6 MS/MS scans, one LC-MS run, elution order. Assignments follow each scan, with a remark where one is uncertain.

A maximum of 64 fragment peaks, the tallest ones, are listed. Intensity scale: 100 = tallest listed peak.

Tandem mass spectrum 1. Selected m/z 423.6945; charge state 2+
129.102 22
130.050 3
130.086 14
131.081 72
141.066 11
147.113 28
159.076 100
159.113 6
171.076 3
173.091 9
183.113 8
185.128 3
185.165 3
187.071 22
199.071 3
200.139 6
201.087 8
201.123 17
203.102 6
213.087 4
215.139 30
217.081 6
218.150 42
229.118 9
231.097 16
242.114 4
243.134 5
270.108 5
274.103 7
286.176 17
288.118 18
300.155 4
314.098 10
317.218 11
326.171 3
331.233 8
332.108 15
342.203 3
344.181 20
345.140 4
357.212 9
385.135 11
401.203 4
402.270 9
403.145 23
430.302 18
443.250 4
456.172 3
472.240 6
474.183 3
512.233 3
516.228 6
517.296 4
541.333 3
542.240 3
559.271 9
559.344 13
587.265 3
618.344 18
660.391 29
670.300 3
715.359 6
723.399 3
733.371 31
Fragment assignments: 147.11 is y1, 218.15 is y2, 559.27 is y5, 201.09 is b2, 288.12 is b3, 403.15 is b4, 129.10 is y1-H2O, 130.09 is y1-NH3, 200.14 is y2-H2O, 201.12 is y2-NH3, 542.24 is y5-NH3, 270.11 is b3-H2O, 385.14 is b4-H2O, 173.09 is a2, 274.10 is internal ASD, 314.10 is internal SDE-H2O, 332.11 is internal SDE
Top candidate: EASDEPAK (0.50)

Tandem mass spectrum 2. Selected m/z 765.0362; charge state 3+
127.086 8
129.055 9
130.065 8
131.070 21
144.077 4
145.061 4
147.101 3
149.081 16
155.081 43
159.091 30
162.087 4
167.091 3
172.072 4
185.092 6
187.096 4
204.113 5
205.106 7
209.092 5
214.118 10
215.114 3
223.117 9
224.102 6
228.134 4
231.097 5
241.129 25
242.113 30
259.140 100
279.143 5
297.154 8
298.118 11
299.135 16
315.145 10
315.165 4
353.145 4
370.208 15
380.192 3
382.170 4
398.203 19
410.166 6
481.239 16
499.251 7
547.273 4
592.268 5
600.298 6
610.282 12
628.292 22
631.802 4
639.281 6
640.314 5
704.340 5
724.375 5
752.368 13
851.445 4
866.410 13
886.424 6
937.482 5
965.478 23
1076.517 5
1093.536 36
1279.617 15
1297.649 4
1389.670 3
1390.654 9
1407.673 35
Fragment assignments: nothing assigned
Top candidate: no reliable match

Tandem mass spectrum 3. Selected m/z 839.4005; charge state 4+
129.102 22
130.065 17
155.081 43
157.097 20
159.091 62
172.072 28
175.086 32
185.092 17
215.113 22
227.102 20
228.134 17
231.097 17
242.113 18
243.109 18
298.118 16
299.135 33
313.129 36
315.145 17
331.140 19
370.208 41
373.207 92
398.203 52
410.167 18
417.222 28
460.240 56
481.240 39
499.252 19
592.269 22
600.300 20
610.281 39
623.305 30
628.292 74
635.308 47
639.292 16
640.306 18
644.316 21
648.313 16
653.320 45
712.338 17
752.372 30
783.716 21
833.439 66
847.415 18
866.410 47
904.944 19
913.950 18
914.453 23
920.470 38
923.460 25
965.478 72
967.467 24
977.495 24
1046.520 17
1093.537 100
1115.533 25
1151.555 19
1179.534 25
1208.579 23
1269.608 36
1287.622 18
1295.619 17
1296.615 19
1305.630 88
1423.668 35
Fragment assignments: nothing assigned
Top candidate: none found

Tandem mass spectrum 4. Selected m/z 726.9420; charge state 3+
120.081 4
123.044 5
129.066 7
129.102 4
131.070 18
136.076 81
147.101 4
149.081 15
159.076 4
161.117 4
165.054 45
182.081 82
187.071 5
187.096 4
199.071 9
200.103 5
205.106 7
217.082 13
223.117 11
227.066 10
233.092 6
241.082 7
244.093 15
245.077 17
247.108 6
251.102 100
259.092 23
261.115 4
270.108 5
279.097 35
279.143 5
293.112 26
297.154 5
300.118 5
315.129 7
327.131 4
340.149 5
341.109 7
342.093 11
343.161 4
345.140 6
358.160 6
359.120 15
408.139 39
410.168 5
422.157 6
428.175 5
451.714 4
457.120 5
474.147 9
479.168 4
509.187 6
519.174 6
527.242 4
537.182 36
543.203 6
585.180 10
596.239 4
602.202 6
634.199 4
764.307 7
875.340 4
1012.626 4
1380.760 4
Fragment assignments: nothing assigned
Top candidate: no confident match

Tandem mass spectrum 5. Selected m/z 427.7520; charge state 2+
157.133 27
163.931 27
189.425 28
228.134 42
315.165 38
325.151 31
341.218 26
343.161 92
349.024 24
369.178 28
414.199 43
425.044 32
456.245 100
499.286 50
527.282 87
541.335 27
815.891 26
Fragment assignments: 343.16 is b4, 456.25 is b5, 325.15 is b4-H2O, 315.17 is a4, 228.13 is internal GGI, 341.22 is internal GGII
Top candidate: LDGGIIAVP (0.45)

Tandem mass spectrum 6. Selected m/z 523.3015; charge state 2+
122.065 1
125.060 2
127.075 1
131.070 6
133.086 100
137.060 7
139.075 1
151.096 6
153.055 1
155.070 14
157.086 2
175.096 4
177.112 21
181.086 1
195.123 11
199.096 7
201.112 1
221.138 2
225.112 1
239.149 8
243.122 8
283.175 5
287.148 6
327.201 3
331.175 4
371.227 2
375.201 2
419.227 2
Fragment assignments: nothing assigned
Top candidate: unidentified

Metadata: Sample source (organism): Marchantia polymorpha. The sample was digested using trypsin. Acquisition details: instrument Orbitrap Exploris 480, fragmentation HCD.